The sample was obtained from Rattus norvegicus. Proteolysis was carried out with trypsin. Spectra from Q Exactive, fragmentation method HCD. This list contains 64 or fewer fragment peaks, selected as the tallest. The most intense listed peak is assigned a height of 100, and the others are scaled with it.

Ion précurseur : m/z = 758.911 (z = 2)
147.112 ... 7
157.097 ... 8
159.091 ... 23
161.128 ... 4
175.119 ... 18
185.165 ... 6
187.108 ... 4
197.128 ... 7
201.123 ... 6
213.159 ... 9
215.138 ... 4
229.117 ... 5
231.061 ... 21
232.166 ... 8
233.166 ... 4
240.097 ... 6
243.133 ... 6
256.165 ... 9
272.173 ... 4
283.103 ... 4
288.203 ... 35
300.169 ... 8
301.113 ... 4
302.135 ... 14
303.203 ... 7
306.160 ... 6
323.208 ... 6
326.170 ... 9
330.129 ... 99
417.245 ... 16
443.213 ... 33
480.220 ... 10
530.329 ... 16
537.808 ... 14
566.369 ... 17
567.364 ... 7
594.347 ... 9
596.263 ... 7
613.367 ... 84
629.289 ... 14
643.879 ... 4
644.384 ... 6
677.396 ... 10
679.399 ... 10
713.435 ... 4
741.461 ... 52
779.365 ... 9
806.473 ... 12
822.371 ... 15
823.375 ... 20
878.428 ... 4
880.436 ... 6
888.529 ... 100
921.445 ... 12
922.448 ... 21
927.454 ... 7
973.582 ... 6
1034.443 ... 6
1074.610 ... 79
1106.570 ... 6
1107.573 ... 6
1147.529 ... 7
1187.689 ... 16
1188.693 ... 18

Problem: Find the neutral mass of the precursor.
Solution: The calculation (m/z − 1.00728) × 2 returns 1515.807 Da.

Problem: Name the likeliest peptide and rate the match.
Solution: {"DDVLWFKPVELR": "99%"}

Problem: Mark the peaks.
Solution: 159.091 immonium W, 175.119 y1, 185.165 internal-VL-CO, 197.128 internal-PV, 201.123 internal-VE-CO, 213.159 internal-VL, 215.138 internal-EL-CO, 229.117 internal-VE, 231.061 b2, 243.133 internal-EL, 272.173 internal-LW-CO, 288.203 y2, 300.169 internal-LW, 302.135 a3, 326.170 internal-PVE, 330.129 b3, 417.245 y3, 443.213 b4, 537.808 y8++, 594.347 y9++, 613.367 y5, 629.289 b5, 643.879 y10++, 741.461 y6, 888.529 y7, 1074.610 y8, 1187.689 y9, 1188.693 y9 isotope

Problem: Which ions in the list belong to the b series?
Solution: b2, b3, b4 and b5.

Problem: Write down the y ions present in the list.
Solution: y1, y2, y3, y5, y6, y7, y8, y9 and y10.

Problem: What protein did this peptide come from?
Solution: Pre-rRNA-processing protein TSR1 homolog (Tsr1, D3ZEM8), residues 729 to 740.